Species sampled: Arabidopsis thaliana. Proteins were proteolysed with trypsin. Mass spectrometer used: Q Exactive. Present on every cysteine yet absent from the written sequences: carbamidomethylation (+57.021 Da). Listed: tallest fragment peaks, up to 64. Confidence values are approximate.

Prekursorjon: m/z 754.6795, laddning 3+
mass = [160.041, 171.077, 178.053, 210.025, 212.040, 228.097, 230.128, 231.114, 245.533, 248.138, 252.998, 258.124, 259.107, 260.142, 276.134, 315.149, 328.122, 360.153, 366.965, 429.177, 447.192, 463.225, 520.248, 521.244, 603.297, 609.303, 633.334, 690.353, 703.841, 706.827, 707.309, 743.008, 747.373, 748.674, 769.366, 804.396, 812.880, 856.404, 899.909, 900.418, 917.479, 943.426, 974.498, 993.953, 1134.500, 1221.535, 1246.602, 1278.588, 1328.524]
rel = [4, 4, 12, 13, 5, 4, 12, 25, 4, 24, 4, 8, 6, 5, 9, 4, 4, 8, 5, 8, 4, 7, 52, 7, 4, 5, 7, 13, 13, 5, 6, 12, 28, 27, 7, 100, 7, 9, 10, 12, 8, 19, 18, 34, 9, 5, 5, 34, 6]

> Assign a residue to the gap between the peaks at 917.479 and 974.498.
With a residue mass of 57.021, glycine (G) matches the gap of 57.019.

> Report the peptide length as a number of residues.
Length: 24 residues.

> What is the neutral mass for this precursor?
It comes to 2261.017 Da, via (m/z − 1.00728) × 3.

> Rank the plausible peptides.
QFTSSSSMKGSCGIGGGIGGGSSR (confidence 0.99)

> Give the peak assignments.
248.138 [a2] | 258.124 [b2-H2O] | 259.107 [b2-NH3] | 260.142 [internal-MK] | 276.134 [b2] | 360.153 [b3-NH3] | 447.192 [b4-NH3] | 463.225 [y5] | 520.248 [y6] | 521.244 [b10^2] | 633.334 [y7] | 690.353 [y8] | 703.841 [y16^2] | 707.309 [b7-H2O] | 747.373 [y9] | 748.674 [precursor-H2O^3] | 769.366 [y17^2] | 804.396 [y10] | 812.880 [y18^2] | 856.404 [y19^2] | 899.909 [y20^2] | 900.418 [b19^2] | 917.479 [y11] | 943.426 [y21^2] | 974.498 [y12] | 993.953 [y22^2] | 1278.588 [y15] | 1328.524 [b13-NH3]